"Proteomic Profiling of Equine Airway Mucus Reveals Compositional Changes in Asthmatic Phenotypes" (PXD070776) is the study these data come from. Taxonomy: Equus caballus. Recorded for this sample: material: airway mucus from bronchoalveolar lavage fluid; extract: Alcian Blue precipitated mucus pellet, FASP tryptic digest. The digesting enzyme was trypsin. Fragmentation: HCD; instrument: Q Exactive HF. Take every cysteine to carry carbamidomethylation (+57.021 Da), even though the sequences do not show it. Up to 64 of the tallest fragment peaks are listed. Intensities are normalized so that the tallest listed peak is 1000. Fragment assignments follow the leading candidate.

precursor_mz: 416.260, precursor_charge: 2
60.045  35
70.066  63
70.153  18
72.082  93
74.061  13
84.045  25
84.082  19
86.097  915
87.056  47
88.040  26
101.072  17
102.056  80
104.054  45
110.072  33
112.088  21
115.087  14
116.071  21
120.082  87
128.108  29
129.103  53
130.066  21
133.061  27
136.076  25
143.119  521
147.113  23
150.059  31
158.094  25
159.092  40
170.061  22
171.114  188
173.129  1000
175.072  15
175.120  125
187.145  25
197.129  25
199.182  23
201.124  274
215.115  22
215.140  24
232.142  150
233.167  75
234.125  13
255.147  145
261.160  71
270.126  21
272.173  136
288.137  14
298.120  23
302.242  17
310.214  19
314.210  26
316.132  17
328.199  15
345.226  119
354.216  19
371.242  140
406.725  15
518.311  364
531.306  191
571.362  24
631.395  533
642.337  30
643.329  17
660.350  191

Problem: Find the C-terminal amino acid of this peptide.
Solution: Arginine, written R.

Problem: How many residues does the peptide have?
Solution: Residues: 7.

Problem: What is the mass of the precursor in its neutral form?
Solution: The expression (m/z − 1.00728) × 2 evaluates to 830.505 Da.

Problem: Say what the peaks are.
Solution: a1+ 60.045 | Imm-P 70.066 | Imm-V 72.082 | Imm-L/I 86.097 | Imm-R-NH3 112.088 | Imm-F 120.082 | y1-NH3+ 158.094 | a2+ 173.129 | y1+ 175.120 | int VP 197.129 | b2+ 201.124 | int LF-CO 233.167 | y2-NH3+ 255.147 | int LF 261.160 | y2+ 272.173 | b3+ 314.210 | y3-NH3+ 354.216 | y3+ 371.242 | y4+ 518.311 | y5+ 631.395

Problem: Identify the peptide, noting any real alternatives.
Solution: SILFVPR (confidence 0.95)

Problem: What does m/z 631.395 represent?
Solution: The peak at m/z 631.395 belongs to y5+, i.e. the last 5 residues (LFVPR), charge 1+.

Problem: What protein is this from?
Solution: Xaa-Pro dipeptidase (PEPD, A0A9L0RR29), residues 93 to 99.